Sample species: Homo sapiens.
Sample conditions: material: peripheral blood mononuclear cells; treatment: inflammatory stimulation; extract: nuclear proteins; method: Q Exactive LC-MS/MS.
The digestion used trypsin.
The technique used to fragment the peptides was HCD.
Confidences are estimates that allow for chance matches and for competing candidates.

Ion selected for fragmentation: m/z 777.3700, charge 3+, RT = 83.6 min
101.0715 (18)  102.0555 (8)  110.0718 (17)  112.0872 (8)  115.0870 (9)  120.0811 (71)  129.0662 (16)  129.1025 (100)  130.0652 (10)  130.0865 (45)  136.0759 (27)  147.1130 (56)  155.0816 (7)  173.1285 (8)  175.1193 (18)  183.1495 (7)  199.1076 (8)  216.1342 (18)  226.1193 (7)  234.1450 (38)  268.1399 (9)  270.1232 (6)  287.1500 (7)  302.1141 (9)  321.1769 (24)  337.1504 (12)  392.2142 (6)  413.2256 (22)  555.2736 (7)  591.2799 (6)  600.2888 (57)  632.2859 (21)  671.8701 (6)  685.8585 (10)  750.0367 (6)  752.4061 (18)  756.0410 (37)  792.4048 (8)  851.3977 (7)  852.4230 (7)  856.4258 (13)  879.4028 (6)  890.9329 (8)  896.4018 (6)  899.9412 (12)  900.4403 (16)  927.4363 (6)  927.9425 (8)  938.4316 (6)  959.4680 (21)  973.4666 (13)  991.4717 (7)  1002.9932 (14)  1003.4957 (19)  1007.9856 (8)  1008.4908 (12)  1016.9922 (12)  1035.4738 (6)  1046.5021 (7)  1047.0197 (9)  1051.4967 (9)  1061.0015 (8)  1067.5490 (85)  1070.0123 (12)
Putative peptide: GAAGRPLELSDFRM(ox)EESFSSK
Confidence in the match: good
Mods: oxidation on M14
Chemical formula: C99H156N28O35S
Explained intensity: 60%
Backbone bonds with an ion: 9 of 20
Protein: Lamina-associated polypeptide 2, isoforms beta/gamma (TMPO, P42167)
Position in protein: 369-389
Protein's organism: Homo sapiens
Residues the ladder does not order: G1-A2, A3-R5, P6-E8, L9-D11, F12-R13, M14-E16, S17-F18
Assignments:
101.0715 (18)[a(2)]  102.0555 (8)[E immonium]  110.0718 (17)[unassigned]  112.0872 (8)[R-NH3 immonium]  115.0870 (9)[unassigned]  120.0811 (71)[F immonium]  129.0662 (16)[b(2)]  129.1025 (100)[y(1)-H2O]  130.0652 (10)[unassigned]  130.0865 (45)[y(1)-NH3]  136.0759 (27)[unassigned]  147.1130 (56)[y(1)]  155.0816 (7)[unassigned]  173.1285 (8)[unassigned]  175.1193 (18)[unassigned]  183.1495 (7)[unassigned]  199.1076 (8)[unassigned]  216.1342 (18)[y(2)-H2O]  226.1193 (7)[unassigned]  234.1450 (38)[y(2)]  268.1399 (9)[unassigned]  270.1232 (6)[unassigned]  287.1500 (7)[unassigned]  302.1141 (9)[unassigned]  321.1769 (24)[y(3)]  337.1504 (12)[unassigned]  392.2142 (6)[unassigned]  413.2256 (22)[b(5)]  555.2736 (7)[y(5)]  591.2799 (6)[unassigned]  600.2888 (57)[y(10)-CH4SO²⁺]  632.2859 (21)[y(10)²⁺]  671.8701 (6)[unassigned]  685.8585 (10)[b(13)²⁺]  750.0367 (6)[unassigned]  752.4061 (18)[b(8)]  756.0410 (37)[p-CH4SO³⁺]  792.4048 (8)[unassigned]  851.3977 (7)[unassigned]  852.4230 (7)[unassigned]  856.4258 (13)[unassigned]  879.4028 (6)[unassigned]  890.9329 (8)[unassigned]  896.4018 (6)[y(8)-CH4SO]  899.9412 (12)[unassigned]  900.4403 (16)[unassigned]  927.4363 (6)[unassigned]  927.9425 (8)[unassigned]  938.4316 (6)[unassigned]  959.4680 (21)[unassigned]  973.4666 (13)[unassigned]  991.4717 (7)[unassigned]  1002.9932 (14)[unassigned]  1003.4957 (19)[unassigned]  1007.9856 (8)[unassigned]  1008.4908 (12)[unassigned]  1016.9922 (12)[unassigned]  1035.4738 (6)[unassigned]  1046.5021 (7)[unassigned]  1047.0197 (9)[unassigned]  1051.4967 (9)[unassigned]  1061.0015 (8)[unassigned]  1067.5490 (85)[b(11)]  1070.0123 (12)[unassigned]